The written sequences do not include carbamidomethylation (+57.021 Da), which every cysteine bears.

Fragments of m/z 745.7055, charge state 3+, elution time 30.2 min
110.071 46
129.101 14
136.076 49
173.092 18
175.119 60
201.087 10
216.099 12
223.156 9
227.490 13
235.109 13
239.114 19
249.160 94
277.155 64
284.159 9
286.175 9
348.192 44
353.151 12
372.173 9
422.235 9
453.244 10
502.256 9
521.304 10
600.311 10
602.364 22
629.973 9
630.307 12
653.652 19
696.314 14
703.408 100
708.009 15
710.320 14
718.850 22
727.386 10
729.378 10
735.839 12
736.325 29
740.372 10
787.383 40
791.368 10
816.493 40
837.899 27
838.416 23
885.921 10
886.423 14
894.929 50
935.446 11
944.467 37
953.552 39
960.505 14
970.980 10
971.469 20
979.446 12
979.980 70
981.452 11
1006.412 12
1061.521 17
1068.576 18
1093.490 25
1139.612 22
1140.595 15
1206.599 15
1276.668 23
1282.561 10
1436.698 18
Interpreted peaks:
175.119 y1
602.364 y6
703.408 y7
816.493 y8
953.552 y9
1068.576 y10
1139.612 y11
1276.668 y12
1436.698 y13
718.850 y13(2+)
787.383 y14(2+)
837.899 y15(2+)
894.929 y16(2+)
944.467 y17(2+)
979.980 y18(2+)
1061.521 y19(2+)
708.009 y19(3+)
277.155 b2
348.192 b3
1282.561 b11
710.320 b12(2+)
885.921 y16-18(2+)
886.423 y16-17(2+)
935.446 y17-18(2+)
970.980 y18-18(2+)
971.469 y18-17(2+)
249.160 a2
216.099 int. NT
235.109 int. YA
239.114 int. TH
110.071 imm(H)
136.076 imm(Y)
Rank 1: LYAVNTHCHADHITGSGLLR [secure, 99%]
Mods: only the fixed ones
Explained intensity: 72%
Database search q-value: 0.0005
Termini: one end was not made by the enzyme
Order not fixed by the main ion series: G15-L19

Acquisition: Species of origin: Bos taurus. The sample: strain: Holstein; material: rumen epithelium. Proteolytic enzyme: trypsin. Instrument = Q Exactive HF; fragmentation = HCD.